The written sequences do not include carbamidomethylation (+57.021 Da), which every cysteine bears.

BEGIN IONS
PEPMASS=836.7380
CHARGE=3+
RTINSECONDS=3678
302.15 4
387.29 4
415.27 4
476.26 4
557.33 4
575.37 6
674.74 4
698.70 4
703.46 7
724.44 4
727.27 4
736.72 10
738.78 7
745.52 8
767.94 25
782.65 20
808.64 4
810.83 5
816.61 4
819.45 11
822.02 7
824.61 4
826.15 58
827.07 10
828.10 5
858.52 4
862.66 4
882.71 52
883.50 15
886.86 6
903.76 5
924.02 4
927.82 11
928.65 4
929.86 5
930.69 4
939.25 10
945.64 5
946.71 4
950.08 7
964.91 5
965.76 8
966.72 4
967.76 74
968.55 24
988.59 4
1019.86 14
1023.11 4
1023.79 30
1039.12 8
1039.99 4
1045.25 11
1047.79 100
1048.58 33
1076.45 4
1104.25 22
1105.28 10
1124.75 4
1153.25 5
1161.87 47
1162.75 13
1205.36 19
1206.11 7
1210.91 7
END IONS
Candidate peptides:
- VSDLCGLLSSEDRMEIEQAIDK (0.99)
Mods: only the fixed ones; Molecular formula: C103H174N28O40S2; Error: +1.5 ppm; Intensity explained: 56%; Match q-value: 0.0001; From protein: TPM domain-containing protein (Tb03.30P12.840, Q57ZB7); Position in protein: 114-135; Taxon: Trypanosoma brucei; Order not shown by the fragments: E11-R13, M14-I16, E17-K22
Fragment matches: 302.15 b3 | 415.27 b4 | 575.37 b5 | 703.46 y6 | 727.27 b7-H2O | 736.72 y19³⁺ | 738.78 y12²⁺ | 745.52 b7 | 782.65 y13²⁺ or b14²⁺ | 826.15 y14²⁺ | 858.52 b8 | 882.71 y15²⁺ | 939.25 y16²⁺ | 967.76 y17²⁺ | 1047.79 y18²⁺ | 1076.45 y9 | 1104.25 y19²⁺ | 1161.87 y20²⁺ | 1205.36 y21²⁺

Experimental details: The sample was taken from Trypanosoma brucei brucei TREU927. The protease here was trypsin. The experiment used LTQ Orbitrap Elite as its mass spectrometer. Expect fragment mass errors of up to 0.5 m/z.